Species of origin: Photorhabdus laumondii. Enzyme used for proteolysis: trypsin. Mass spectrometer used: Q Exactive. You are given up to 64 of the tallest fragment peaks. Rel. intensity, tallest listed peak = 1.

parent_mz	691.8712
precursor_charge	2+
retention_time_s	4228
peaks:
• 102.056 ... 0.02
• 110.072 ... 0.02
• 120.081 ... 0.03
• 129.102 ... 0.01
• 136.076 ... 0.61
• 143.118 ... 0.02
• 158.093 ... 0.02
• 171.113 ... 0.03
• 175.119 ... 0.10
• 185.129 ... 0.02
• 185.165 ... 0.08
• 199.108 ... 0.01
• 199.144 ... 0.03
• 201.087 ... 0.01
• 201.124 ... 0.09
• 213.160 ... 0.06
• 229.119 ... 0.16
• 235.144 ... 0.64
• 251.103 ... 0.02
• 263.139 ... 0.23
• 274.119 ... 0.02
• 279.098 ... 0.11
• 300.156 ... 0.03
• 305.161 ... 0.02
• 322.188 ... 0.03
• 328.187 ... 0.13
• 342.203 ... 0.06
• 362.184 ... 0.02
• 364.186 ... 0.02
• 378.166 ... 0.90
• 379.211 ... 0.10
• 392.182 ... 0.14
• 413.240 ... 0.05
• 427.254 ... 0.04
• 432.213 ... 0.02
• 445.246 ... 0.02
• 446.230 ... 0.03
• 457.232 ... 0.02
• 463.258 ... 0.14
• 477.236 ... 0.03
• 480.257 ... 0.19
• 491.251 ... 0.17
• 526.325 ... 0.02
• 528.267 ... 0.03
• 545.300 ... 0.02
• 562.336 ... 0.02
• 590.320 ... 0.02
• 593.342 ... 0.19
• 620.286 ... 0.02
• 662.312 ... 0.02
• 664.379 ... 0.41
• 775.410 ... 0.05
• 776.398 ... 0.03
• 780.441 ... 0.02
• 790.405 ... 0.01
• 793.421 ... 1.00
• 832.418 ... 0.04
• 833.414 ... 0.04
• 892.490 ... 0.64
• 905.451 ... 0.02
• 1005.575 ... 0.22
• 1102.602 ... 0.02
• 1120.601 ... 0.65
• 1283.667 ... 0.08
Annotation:
| m/z | ion |
|---|---|
| 175.119 | y1 +R |
| 322.188 | y2 +F |
| 379.211 | y3 +G |
| 480.257 | y4 +T |
| 593.342 | y5 +I |
| 664.379 | y6 +A |
| 793.421 | y7 +E |
| 892.490 | y8 +V |
| 1005.575 | y9 +L |
| 1120.601 | y10 +D |
| 1283.667 | y11 +Y |
| 263.139 | b2 +VY |
| 378.166 | b3 +D |
| 491.251 | b4 +L |
| 590.320 | b5 +V |
| 790.405 | b7 +EA |
| 158.093 | y1-NH3 |
| 305.161 | y2-NH3 |
| 362.184 | y3-NH3 |
| 775.410 | y7-H2O |
| 776.398 | y7-NH3 |
| 235.144 | a2 |
| 463.258 | a4 |
| 185.129 | int(AI) |
| 185.165 | int(LV-CO) |
| 201.087 | int(EA) |
| 201.124 | int(DL-CO) |
| 213.160 | int(LV) |
| 229.119 | int(DL) |
| 251.103 | int(YD-CO) |
| 279.098 | int(YD) |
| 300.156 | int(VEA) |
| 328.187 | int(DLV) |
| 342.203 | int(LVE) |
| 392.182 | int(YDL) |
| 413.240 | int(LVEA) |
| 457.232 | int(DLVE) |
| 102.056 | E immonium |
| 120.081 | F immonium |
| 136.076 | Y immonium |
Match: VYDLVEAITGFR - very high, 99%
Mods: none
Chemical formula: C64H99N15O19
Calculated mass: 1381.7242 Da
Mass error: +2.7 ppm
Matched intensity: 93%
Bond coverage: 11 of 11
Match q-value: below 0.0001
Protein match: NADH-quinone oxidoreductase subunit C/D (nuoC, Q7N2I9)
Position in protein: 346-357
Species: Photorhabdus laumondii
Neutral mass: 1381.728 Da
Order not fixed by the main ion series: none